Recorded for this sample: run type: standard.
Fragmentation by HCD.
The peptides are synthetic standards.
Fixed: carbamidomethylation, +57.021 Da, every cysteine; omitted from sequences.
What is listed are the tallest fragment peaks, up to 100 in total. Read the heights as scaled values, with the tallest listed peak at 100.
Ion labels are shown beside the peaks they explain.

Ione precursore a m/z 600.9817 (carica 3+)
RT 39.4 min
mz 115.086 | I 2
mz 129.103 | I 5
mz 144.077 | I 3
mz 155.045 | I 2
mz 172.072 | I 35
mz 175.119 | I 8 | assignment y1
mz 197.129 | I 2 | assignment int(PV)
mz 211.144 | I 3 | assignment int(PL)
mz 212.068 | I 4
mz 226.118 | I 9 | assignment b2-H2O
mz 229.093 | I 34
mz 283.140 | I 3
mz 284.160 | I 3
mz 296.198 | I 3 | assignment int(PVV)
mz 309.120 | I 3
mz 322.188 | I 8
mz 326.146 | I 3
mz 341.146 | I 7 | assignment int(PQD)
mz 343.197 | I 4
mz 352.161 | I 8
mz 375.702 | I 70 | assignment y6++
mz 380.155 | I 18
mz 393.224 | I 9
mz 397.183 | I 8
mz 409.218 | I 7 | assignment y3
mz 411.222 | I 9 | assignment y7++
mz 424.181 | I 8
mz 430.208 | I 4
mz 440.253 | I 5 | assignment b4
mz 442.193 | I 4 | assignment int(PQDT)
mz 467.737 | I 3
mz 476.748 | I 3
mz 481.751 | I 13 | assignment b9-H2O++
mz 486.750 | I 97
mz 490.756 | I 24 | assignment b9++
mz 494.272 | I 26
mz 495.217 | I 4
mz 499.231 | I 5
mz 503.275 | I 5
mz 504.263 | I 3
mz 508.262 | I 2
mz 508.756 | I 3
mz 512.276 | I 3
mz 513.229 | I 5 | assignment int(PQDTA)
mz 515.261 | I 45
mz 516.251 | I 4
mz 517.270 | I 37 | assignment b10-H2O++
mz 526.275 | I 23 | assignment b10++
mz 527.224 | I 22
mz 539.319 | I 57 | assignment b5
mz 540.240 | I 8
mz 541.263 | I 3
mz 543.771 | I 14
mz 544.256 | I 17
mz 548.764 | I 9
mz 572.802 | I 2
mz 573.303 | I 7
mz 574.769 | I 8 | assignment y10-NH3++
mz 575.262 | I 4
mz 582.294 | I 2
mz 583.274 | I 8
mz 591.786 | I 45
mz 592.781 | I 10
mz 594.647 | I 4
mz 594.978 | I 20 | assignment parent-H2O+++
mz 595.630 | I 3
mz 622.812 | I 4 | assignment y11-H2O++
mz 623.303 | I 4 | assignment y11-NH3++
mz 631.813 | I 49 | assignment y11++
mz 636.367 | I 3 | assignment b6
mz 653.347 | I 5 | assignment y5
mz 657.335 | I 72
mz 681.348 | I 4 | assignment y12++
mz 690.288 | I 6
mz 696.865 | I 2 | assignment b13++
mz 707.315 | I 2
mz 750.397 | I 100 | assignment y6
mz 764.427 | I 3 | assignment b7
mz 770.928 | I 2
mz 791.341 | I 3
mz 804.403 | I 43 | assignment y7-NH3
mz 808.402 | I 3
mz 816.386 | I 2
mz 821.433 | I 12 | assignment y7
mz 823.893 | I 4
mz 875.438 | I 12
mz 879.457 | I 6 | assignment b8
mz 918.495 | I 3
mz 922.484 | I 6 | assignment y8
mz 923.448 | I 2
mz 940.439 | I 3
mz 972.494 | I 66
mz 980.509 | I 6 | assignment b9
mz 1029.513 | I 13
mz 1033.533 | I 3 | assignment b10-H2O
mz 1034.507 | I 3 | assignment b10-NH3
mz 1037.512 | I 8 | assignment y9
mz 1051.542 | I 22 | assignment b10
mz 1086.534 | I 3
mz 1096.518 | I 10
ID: KDPVVPQDTAPLMFSR
Match probability: 0.99
Mods: none
Elemental formula: C80H129N21O24S
Calculated monoisotopic mass: 1799.9240 Da
Order not fixed by the main ion series: K1-V4, L12-M13, F14-S15